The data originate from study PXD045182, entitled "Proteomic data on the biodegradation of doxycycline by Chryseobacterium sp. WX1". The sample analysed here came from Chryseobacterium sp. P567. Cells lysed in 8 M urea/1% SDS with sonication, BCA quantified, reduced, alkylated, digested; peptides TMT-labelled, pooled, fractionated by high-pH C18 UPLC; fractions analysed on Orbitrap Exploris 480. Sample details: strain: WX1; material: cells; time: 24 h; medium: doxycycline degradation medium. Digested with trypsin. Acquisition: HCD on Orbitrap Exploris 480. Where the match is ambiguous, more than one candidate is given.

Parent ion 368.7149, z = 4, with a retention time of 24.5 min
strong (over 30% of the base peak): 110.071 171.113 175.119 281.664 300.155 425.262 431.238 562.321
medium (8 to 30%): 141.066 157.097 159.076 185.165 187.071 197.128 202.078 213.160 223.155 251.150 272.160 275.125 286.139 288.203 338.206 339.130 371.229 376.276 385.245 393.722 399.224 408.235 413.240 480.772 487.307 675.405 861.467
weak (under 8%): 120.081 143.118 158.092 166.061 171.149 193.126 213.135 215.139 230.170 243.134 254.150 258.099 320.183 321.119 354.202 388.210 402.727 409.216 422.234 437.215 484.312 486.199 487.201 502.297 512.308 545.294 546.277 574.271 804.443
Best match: IGEIVVGEIHHIR (prob. 0.99)
Mods: none
Elemental formula: C66H110N20O18
Mass error: -0.1 ppm
Precursor neutral mass: 1470.830 Da
Explained peaks: imm(H) 110.071; a2 143.118; int VG 157.097; y1-NH3 158.092; int GE-CO 159.076; b2 171.113; y1 175.119; int IV-CO 185.165; int GE 187.071; y3++ 213.135; int IV 213.160; int EI-CO 215.139; int IH-CO 223.155; int EI 243.134; int IH 251.150; a3 272.160; int HH 275.125; y4++ 281.664; int VGE 286.139; y2 288.203; b3 300.155; y5++ 338.206; a4 385.245; int IHH 388.210; y6-H2O++ 393.722; int GEIV 399.224; y6++ 402.727; y3-NH3 408.235; b4 413.240; y7-H2O++ 422.234; y3 425.262; y7++ 431.238; int GEIH 437.215; y8++ 480.772; a5 484.312; b5 512.308; y4-NH3 545.294; y4 562.321; y5 675.405; y6 804.443; y7 861.467